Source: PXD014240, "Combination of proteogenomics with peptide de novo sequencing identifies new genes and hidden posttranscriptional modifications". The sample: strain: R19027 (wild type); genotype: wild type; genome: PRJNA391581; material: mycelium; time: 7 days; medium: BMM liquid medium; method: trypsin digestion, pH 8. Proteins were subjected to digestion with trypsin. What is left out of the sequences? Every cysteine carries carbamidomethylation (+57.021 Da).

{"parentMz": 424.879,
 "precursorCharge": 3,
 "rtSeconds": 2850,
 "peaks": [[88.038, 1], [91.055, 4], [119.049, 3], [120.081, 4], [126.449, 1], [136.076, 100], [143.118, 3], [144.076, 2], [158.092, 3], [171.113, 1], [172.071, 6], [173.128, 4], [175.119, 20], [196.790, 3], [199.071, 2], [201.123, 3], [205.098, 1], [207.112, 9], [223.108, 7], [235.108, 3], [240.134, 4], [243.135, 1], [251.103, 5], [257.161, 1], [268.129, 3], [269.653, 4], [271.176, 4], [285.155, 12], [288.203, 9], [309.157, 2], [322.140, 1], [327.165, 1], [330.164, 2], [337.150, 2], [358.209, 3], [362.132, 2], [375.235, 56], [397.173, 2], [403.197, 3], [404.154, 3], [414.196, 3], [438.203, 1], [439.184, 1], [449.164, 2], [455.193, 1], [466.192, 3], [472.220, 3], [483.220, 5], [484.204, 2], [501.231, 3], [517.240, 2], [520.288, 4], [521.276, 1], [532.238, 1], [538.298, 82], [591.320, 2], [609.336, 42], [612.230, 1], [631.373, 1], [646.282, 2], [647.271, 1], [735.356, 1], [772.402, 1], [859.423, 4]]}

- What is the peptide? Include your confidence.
  NGLESYAYSLR
Assignment confidence: 0.99
Other candidates: none close

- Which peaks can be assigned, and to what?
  {"175.12": "y1", "288.20": "y2", "375.24": "y3", "538.30": "y4", "269.65": "y4^2", "609.34": "y5", "772.40": "y6", "859.42": "y7", "330.16": "y8^3", "172.07": "b2", "285.16": "b3", "414.20": "b4", "501.23": "b5", "158.09": "y1-NH3", "271.18": "y2-NH3", "358.21": "y3-NH3", "520.29": "y4-H2O", "521.28": "y4-NH3", "591.32": "y5-H2O", "268.13": "b3-NH3", "397.17": "b4-NH3", "483.22": "b5-H2O", "484.20": "b5-NH3", "646.28": "b6-H2O", "647.27": "b6-NH3", "144.08": "a2", "257.16": "a3", "143.12": "internal-GL-CO", "171.11": "internal-GL", "173.13": "internal-SL-CO", "201.12": "internal-SL", "207.11": "internal-YA-CO", "223.11": "internal-SY-CO", "235.11": "internal-YA", "243.14": "internal-LE", "251.10": "internal-SY", "322.14": "internal-SYA", "136.08": "Y immonium"}